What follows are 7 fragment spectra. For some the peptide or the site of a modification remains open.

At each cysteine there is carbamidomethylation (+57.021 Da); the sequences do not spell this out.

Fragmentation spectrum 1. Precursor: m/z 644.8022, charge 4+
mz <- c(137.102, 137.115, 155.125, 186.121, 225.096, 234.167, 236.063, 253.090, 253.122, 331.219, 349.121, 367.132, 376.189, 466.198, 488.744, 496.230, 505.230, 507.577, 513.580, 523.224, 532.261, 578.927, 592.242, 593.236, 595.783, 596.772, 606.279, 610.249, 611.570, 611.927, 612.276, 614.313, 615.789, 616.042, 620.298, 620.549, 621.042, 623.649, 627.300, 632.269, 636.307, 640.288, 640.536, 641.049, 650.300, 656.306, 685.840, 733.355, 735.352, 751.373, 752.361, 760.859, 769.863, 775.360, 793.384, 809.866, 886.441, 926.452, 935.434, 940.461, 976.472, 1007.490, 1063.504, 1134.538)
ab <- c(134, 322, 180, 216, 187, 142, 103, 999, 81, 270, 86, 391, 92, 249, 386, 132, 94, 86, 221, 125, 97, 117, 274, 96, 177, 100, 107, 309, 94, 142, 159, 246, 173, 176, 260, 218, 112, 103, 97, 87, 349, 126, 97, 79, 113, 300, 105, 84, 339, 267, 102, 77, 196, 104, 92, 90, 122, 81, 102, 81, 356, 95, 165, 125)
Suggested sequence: DHNVGSPPK[+8.0142]S[+79.9663]PTHASPQHTQTEK[+8.0142]
How sure: 98%
Theoretical neutral mass: 2575.1787 Da | Observed mass: 2575.180 Da
Fragment assignments: y1 = 155.125 | y5 = 614.313 | y6 = 751.373 | y6²⁺ = 376.189 | y8 = 976.472 | y8²⁺ = 488.744 | y9 = 1063.504 | y9²⁺ = 532.261 | y10 = 1134.538 | y11²⁺ = 636.307 | y13²⁺ = 735.352 | y16²⁺ = 935.434 | y17³⁺ = 656.306 | y21³⁺ = 775.360 | y22⁴⁺ = 616.042 | b2 = 253.090 | b3 = 367.132 | b4 = 466.198 | b5 = 523.224 | b6 = 610.249 | b9 = 940.461 | y1-H2O = 137.115 | y6-H2O = 733.355 | y11-H2O²⁺ = 627.300 | y14-H3PO4²⁺ = 769.863 | y16-H3PO4²⁺ = 886.441 | b3-H2O = 349.121 | b6-H2O = 592.242 | a2 = 225.096 | parent-H3PO4⁴⁺ = 620.298 | parent-H2O⁴⁺ = 640.288 | parent-NH3⁴⁺ = 640.536 | internal PK[+8.0142] = 234.167 | internal PPK[+8.0142] = 331.219 | b6-H2O 13C = 593.236 | parent-H3PO4⁴⁺ 13C = 620.549

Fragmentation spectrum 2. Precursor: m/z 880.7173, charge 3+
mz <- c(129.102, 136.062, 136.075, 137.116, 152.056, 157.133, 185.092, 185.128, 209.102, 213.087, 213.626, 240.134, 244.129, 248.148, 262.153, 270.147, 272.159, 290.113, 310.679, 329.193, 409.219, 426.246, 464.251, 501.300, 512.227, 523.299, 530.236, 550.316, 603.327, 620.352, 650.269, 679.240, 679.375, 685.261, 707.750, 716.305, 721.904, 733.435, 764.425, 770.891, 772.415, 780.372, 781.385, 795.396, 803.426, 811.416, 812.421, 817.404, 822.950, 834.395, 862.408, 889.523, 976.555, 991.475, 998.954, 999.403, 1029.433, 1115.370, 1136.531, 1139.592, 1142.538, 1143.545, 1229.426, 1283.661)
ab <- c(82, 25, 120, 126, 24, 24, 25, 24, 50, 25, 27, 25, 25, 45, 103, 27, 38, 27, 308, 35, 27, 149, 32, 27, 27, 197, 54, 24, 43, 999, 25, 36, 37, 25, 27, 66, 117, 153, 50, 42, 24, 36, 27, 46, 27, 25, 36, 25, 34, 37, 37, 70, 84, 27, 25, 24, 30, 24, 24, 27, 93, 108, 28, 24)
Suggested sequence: HAASYSSDS[+79.9663]ENQGSYSGVIPPPPGR
How sure: 35%
Could also be: HAASYSS[+79.9663]DSENQGSYSGVIPPPPGR, probability 35%; HAASYS[+79.9663]SDSENQGSYSGVIPPPPGR, probability 30%
The peaks do not settle the modification site.
Observed mass: 2639.130 Da
Fragment assignments for the leading candidate: y3 = 329.193 | y4 = 426.246 | y4²⁺ = 213.626 | y5 = 523.299 | y5²⁺ = 262.153 | y6 = 620.352 | y6²⁺ = 310.679 | y7 = 733.435 | y9 = 889.523 | y10 = 976.555 | y13 = 1283.661 | b2 = 209.102 | b5 = 530.236 | b10 = 1115.370 | b12²⁺ = 679.240 | b13²⁺ = 707.750 | y4-NH3 = 409.219 | y6-NH3 = 603.327 | b5-H2O = 512.227 | internal SGV = 244.129 | immonium Y = 136.075

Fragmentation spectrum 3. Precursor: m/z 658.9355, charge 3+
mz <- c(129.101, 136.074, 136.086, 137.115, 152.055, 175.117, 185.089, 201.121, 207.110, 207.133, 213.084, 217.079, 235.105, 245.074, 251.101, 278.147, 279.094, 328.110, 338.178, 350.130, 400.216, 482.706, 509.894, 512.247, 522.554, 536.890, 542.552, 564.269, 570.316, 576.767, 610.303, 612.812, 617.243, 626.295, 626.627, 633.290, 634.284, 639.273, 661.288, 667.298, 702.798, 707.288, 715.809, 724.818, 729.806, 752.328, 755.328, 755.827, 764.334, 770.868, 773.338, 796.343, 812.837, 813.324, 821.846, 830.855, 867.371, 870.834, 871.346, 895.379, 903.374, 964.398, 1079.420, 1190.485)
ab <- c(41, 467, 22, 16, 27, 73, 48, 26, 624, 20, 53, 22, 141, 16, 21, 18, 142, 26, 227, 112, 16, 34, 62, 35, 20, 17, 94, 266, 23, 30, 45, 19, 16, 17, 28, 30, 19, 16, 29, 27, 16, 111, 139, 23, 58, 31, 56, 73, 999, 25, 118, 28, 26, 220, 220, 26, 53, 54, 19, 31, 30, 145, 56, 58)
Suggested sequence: AYDPDYERAYS[+79.9663]PEYR
How sure: 99%
Theoretical neutral mass: 1973.7833 Da | Observed mass: 1973.785 Da
Fragment assignments: y1 = 175.117 | y2 = 338.178 | y4 = 564.269 | y10²⁺ = 707.288 | y12²⁺ = 813.324 | y12³⁺ = 542.552 | y13²⁺ = 870.834 | b2 = 235.105 | b3 = 350.130 | y5-H3PO4 = 633.290 | y8-H3PO4²⁺ = 512.247 | y9-H3PO4²⁺ = 576.767 | y9-NH3²⁺ = 617.243 | y11-H3PO4²⁺ = 715.809 | y12-H3PO4²⁺ = 764.334 | y13-H3PO4²⁺ = 821.846 | y14-H3PO4²⁺ = 903.374 | a2 = 207.110 | internal DP-CO = 185.089 | internal DP = 213.084 | internal YD-CO = 251.101 | internal YD = 279.094 | internal DPD = 328.110 | internal PDYER = 661.288 | immonium Y = 136.074 | y5-H3PO4 13C = 634.284 | y13²⁺ 13C = 871.346

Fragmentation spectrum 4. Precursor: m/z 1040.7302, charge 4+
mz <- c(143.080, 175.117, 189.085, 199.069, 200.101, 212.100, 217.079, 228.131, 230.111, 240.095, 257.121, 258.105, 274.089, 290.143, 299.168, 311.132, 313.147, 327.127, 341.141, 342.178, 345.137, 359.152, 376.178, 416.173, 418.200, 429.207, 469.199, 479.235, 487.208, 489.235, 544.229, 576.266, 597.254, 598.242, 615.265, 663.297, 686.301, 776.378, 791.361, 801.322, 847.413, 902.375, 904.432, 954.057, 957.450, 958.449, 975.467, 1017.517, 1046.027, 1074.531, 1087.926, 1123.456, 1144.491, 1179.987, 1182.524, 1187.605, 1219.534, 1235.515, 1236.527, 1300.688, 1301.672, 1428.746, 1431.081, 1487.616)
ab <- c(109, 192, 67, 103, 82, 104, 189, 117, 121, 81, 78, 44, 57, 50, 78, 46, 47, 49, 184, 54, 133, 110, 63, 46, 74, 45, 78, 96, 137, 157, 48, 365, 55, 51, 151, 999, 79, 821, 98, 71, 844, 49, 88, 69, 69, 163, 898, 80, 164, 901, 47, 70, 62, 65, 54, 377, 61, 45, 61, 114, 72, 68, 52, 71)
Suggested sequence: AASEQQADTSGGDS[+79.9663]PKDESKPPFSYAQLIVQAISSAQDR
How sure: 70%
Could also be: AASEQQADTS[+79.9663]GGDSPKDESKPPFSYAQLIVQAISSAQDR, probability 15%; AASEQQADTSGGDSPKDES[+79.9663]KPPFSYAQLIVQAISSAQDR, probability 10%
The peaks do not settle the modification site.
Observed mass: 4158.892 Da
Fragment assignments for the leading candidate: y1 = 175.117 | y2 = 290.143 | y3 = 418.200 | y4 = 489.235 | y5 = 576.266 | y6 = 663.297 | y7 = 776.378 | y8 = 847.413 | y9 = 975.467 | y10 = 1074.531 | y11 = 1187.605 | y12 = 1300.688 | y13 = 1428.746 | y19²⁺ = 1046.027 | y33³⁺ = 1182.524 | b2 = 143.080 | b3 = 230.111 | b4 = 359.152 | b5 = 487.208 | b6 = 615.265 | b7 = 686.301 | b8 = 801.322 | b9 = 902.375 | b27³⁺ = 954.057 | y9-H2O = 957.450 | y9-NH3 = 958.449 | y9-H2O²⁺ = 479.235 | b3-H2O = 212.100 | b4-H2O = 341.141 | b5-H2O = 469.199 | b6-H2O = 597.254 | b6-NH3 = 598.242 | b22-H2O²⁺ = 1123.456 | internal TS = 189.085 | internal SE-H2O = 199.069 | internal QA = 200.101 | internal SE = 217.079 | internal VQ = 228.131 | internal EQ-H2O = 240.095 | internal QQ = 257.121 | internal EQ = 258.105 | internal VQA = 299.168 | internal SEQ-H2O = 327.127 | internal PPF = 342.178 | internal SEQ = 345.137 | internal ASEQ = 416.173 | internal PPFS = 429.207 | y12 13C = 1301.672

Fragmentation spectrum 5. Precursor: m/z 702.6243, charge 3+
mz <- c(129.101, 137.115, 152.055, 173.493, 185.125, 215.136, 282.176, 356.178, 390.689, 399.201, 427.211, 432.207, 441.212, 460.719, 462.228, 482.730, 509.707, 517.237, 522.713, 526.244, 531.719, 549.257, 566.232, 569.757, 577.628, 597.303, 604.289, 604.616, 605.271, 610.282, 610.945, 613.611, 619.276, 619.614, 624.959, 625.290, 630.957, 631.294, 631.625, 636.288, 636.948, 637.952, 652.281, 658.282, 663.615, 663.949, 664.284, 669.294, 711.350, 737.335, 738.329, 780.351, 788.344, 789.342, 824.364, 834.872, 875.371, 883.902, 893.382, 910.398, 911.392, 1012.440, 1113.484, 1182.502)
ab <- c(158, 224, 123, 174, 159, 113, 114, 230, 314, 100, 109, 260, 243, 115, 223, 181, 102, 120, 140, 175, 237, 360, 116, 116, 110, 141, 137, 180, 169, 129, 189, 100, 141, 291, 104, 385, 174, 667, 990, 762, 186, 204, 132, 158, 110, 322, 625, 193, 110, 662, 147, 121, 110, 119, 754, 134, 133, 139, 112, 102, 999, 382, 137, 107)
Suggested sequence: QIS[+79.9663]R[+10.0083]HNS[+79.9663]TTSSTSSGGYR[+10.0083]
How sure: 90%
Theoretical neutral mass: 2104.8479 Da | Observed mass: 2104.851 Da
Fragment assignments: y1 = 185.125 | y4 = 462.228 | y5 = 549.257 | y6 = 636.288 | y7 = 737.335 | y8 = 824.364 | y9 = 911.392 | y10 = 1012.440 | y11 = 1113.484 | y9-H2O = 893.382 | y12-H3PO4 = 1182.502 | y7 13C = 738.329

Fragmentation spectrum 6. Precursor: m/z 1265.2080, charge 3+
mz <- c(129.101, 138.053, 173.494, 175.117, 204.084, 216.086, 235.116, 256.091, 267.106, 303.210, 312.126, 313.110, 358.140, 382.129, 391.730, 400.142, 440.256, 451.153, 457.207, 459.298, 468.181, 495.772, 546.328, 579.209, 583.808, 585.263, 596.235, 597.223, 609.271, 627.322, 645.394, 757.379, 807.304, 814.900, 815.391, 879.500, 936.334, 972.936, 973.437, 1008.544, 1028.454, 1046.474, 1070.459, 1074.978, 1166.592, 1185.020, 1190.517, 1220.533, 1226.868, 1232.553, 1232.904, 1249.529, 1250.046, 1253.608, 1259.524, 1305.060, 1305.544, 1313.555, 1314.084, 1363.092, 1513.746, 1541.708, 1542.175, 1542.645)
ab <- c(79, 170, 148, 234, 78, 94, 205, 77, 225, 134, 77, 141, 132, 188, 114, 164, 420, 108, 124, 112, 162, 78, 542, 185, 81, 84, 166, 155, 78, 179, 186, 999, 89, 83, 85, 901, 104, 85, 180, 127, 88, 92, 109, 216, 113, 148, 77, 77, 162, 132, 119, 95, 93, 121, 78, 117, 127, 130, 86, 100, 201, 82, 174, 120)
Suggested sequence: QGSGSS[+79.9663]QPMEVQEGYGFGSGDDPYSSAEPHVSGVKR
How sure: 80%
Could also be: QGSGS[+79.9663]SQPMEVQEGYGFGSGDDPYSSAEPHVSGVKR, probability 15%
The peaks do not settle the modification site.
Observed mass: 3792.602 Da
Fragment assignments for the leading candidate: y1 = 175.117 | y2 = 303.210 | y4 = 459.298 | y5 = 546.328 | y6 = 645.394 | y7²⁺ = 391.730 | y8 = 879.500 | y8²⁺ = 440.256 | y9 = 1008.544 | y11 = 1166.592 | y11²⁺ = 583.808 | y12²⁺ = 627.322 | y14 = 1513.746 | y14²⁺ = 757.379 | y15²⁺ = 814.900 | y19²⁺ = 972.936 | y20²⁺ = 1046.474 | y21²⁺ = 1074.978 | y23²⁺ = 1185.020 | y24²⁺ = 1249.529 | y25²⁺ = 1313.555 | y26²⁺ = 1363.092 | y29²⁺ = 1541.708 | y9-H2O²⁺ = 495.772 | y25-NH3²⁺ = 1305.060 | b3-NH3 = 256.091 | b4-H2O = 312.126 | b4-NH3 = 313.110 | b5-NH3 = 400.142 | b11-H3PO4 = 1070.459 | parent-H3PO4³⁺ = 1232.553 | parent-NH3³⁺ = 1259.524 | internal PH = 235.116 | internal PME = 358.140 | internal PMEV = 457.207 | internal PMEVQ = 585.263 | y15²⁺ 13C = 815.391 | y19²⁺ 13C = 973.437 | parent-H3PO4³⁺ 13C = 1232.904 | y24²⁺ 13C = 1250.046 | y25-NH3²⁺ 13C = 1305.544

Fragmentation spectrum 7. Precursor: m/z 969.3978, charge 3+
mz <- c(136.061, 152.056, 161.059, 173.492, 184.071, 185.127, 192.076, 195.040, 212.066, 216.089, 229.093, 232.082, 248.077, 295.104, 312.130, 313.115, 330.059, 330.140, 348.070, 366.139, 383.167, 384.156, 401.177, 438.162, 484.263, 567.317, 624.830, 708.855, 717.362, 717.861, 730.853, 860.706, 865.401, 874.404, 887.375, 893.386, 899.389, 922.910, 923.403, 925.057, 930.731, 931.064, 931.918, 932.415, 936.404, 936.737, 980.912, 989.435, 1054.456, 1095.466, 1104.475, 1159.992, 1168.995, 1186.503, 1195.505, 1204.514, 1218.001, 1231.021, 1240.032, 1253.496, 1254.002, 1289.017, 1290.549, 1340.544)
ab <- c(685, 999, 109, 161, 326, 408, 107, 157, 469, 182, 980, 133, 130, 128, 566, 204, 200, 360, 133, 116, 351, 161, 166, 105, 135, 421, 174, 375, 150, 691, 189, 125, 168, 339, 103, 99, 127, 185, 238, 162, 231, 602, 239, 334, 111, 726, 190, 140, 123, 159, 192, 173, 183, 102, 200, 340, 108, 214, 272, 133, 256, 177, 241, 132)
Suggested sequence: NNTAAETEDDES[+79.9663]DGEDR[+10.0083]GGGTSGSLR[+10.0083]R[+10.0083]
How sure: 98%
Theoretical neutral mass: 2905.1738 Da | Observed mass: 2905.172 Da
Fragment assignments: y1 = 185.127 | y10²⁺ = 484.263 | y11²⁺ = 567.317 | y12²⁺ = 624.830 | y14²⁺ = 717.861 | y17²⁺ = 923.403 | y18²⁺ = 980.912 | y23²⁺ = 1253.496 | y24²⁺ = 1289.017 | b2 = 229.093 | b3 = 330.140 | b4 = 401.177 | y14-H2O²⁺ = 708.855 | y17-H3PO4²⁺ = 874.404 | y18-H3PO4²⁺ = 931.918 | y19-H3PO4²⁺ = 989.435 | y21-H3PO4²⁺ = 1104.475 | y22-H3PO4²⁺ = 1168.995 | y23-H3PO4²⁺ = 1204.514 | y24-H3PO4²⁺ = 1240.032 | y25-H3PO4²⁺ = 1290.549 | b2-NH3 = 212.066 | b3-H2O = 312.130 | b3-NH3 = 313.115 | b4-H2O = 383.167 | parent-H3PO4³⁺ = 936.737 | y18-H3PO4²⁺ 13C = 932.415 | y23²⁺ 13C = 1254.002

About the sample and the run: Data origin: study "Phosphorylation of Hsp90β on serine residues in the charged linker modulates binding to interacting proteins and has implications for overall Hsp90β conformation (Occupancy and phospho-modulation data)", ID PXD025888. This sample is of Homo sapiens origin. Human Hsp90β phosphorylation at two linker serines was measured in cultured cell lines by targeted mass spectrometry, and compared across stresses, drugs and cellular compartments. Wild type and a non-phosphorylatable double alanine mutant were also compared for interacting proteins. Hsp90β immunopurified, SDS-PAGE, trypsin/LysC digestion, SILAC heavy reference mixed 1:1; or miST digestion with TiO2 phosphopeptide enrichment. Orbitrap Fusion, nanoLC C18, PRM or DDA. Instrument of acquisition: Orbitrap Fusion.